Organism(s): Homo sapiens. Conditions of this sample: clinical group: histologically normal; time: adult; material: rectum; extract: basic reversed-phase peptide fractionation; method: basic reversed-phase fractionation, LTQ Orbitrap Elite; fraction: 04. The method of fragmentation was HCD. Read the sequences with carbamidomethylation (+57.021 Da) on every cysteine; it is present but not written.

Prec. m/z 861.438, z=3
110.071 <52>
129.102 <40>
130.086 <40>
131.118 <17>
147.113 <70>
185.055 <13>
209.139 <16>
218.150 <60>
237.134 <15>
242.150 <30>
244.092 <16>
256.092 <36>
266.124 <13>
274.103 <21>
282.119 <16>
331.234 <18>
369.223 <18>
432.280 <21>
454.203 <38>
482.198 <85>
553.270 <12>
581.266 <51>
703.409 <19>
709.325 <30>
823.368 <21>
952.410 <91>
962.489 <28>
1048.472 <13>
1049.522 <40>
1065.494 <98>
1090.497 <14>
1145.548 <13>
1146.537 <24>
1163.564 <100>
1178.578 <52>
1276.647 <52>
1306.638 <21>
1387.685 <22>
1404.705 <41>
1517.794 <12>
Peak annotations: 147.113 -> y1 +K, 218.150 -> y2 +A, 331.234 -> y3 +L, 432.280 -> y4 +T, 703.409 -> y6 +RD, 962.489 -> y9 +GSD, 1049.522 -> y10 +S, 1163.564 -> y11 +N, 1276.647 -> y12 +I, 1404.705 -> y13 +Q, 1517.794 -> y14 +I, 274.103 -> b3 +DSA, 482.198 -> b5 +AH, 581.266 -> b6 +V, 709.325 -> b7 +Q, 823.368 -> b8 +N, 952.410 -> b9 +E, 1065.494 -> b10 +L, 1178.578 -> b11 +I, 1306.638 -> b12 +Q, 129.102 -> y1-H2O, 130.086 -> y1-NH3, 1145.548 -> y11-H2O, 1146.537 -> y11-NH3, 1387.685 -> y13-NH3, 185.055 -> b2-H2O, 256.092 -> b3-H2O, 1048.472 -> b10-NH3, 454.203 -> a5, 553.270 -> a6, 209.139 -> internal-HV-CO, 237.134 -> internal-HV, 242.150 -> internal-IQ, 244.092 -> internal-NE, 110.071 -> immonium H
Candidates:
  DSAAHVQNELIQINSGSDRDTLAK	almost certain
Modifications: none | Calculated monoisotopic mass: 2581.2732 Da | Matched intensity: 94% | Bond coverage: 17 of 23 | Protein match: Calcium-activated chloride channel regulator 1 (CLCA1, A8K7I4) | Neutral mass: 2581.292 Da | Order not shown by the fragments: D1-A3, A4-H5, G16-D18, R19-D20